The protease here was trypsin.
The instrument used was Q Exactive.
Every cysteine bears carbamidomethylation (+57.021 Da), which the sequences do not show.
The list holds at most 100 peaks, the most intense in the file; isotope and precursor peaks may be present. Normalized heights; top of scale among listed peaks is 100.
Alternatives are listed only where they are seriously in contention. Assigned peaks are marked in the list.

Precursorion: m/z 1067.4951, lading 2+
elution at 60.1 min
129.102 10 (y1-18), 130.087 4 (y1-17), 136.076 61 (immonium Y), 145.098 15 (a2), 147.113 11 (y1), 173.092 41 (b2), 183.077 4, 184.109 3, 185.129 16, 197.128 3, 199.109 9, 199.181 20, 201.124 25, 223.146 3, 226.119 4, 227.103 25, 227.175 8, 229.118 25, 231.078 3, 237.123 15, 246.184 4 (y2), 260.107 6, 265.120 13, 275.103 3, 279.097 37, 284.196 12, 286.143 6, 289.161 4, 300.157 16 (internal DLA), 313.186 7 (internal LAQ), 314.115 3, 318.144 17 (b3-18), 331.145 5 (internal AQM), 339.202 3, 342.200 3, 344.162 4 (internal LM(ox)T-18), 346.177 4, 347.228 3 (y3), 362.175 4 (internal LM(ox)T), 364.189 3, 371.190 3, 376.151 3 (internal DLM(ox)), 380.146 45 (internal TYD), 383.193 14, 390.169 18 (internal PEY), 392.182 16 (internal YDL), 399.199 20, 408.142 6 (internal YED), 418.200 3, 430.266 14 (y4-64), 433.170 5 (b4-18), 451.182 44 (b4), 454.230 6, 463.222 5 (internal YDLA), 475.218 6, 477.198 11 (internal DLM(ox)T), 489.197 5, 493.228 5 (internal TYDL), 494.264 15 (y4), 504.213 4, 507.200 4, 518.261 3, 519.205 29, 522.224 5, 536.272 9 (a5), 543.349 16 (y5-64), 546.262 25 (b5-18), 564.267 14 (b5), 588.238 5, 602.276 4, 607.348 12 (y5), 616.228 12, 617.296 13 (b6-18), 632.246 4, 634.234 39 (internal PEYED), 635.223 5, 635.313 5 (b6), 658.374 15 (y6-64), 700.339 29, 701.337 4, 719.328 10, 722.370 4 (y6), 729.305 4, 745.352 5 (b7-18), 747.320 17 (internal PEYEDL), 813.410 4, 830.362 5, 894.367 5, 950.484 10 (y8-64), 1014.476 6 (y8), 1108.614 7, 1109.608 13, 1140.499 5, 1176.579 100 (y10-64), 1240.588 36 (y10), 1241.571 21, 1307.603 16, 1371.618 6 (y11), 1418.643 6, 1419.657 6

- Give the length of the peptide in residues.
  It has 18 residues.

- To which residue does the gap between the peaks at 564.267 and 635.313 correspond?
  The separation is 71.046, consistent with alanine (A) at residue mass 71.037.

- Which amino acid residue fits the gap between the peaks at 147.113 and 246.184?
  The residue matching the gap of 99.071 is valine (V), residue mass 99.068.

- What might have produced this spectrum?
  ATYDLAQMPEYEDLM(ox)TVK
Certainty: 99%

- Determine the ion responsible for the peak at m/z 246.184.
  The peak at m/z 246.184 is y2: the last 2 residues (VK), charge 1+.